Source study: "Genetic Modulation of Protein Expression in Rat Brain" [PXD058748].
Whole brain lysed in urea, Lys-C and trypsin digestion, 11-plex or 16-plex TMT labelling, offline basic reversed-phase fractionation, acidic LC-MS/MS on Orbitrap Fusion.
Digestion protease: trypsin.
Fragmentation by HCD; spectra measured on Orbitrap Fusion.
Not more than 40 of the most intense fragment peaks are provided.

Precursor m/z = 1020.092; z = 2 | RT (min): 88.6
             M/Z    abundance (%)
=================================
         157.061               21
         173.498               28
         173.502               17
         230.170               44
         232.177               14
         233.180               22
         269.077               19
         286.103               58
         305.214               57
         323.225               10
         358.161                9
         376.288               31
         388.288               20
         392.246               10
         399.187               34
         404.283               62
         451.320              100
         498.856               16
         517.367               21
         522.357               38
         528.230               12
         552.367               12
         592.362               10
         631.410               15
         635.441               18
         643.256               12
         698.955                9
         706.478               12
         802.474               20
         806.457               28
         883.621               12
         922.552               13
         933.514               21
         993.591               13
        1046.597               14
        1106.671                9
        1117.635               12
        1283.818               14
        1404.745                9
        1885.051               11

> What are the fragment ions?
{"451.320": "y1 +K[TMTpro]", "522.357": "y2 +A", "635.441": "y3 +L", "706.478": "y4 +A", "922.552": "y6 +SE", "993.591": "y7 +A", "1106.671": "y8 +L", "404.283": "b1 +[TMTpro]-V", "517.367": "b2 +L", "631.410": "b3 +N", "802.474": "b5 +GN", "933.514": "b6 +M", "1046.597": "b7 +L", "1117.635": "b8 +A", "1404.745": "b11 +SEA", "376.288": "a1", "305.214": "cleaved tag"}

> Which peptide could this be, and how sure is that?
#1 [TMTpro]-VLNGNMLASEALAK[TMTpro] | 99%